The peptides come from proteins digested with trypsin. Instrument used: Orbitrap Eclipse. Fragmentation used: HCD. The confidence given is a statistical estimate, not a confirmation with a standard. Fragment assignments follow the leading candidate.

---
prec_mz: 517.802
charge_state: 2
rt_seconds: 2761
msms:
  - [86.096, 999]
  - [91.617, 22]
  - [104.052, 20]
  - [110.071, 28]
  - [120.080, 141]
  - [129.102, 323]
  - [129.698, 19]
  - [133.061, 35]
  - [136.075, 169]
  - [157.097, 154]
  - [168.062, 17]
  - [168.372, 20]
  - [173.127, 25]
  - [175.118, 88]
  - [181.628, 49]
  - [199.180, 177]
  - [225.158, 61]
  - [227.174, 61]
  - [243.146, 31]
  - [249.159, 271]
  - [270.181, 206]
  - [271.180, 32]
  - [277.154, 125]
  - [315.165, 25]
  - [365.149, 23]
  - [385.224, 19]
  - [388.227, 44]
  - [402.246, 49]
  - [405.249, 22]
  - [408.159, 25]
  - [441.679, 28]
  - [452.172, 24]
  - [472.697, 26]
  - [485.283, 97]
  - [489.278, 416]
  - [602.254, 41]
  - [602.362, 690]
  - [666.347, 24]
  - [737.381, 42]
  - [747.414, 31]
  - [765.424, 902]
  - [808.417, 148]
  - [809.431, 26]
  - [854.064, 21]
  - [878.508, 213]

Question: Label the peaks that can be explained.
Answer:
* 86.096 = Imm-L/I
* 765.424 = y6
* 602.362 = y5
* 489.278 = y4
* 129.102 = a2
* 249.159 = IY-CO internal
* 878.508 = y7
* 270.181 = b3
* 136.075 = Imm-Y
* 157.097 = b2
* 277.154 = IY internal
* 175.118 = y1
* 402.246 = y3
* 315.165 = LSN internal

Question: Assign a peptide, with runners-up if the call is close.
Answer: GVIYLSNIR, 0.99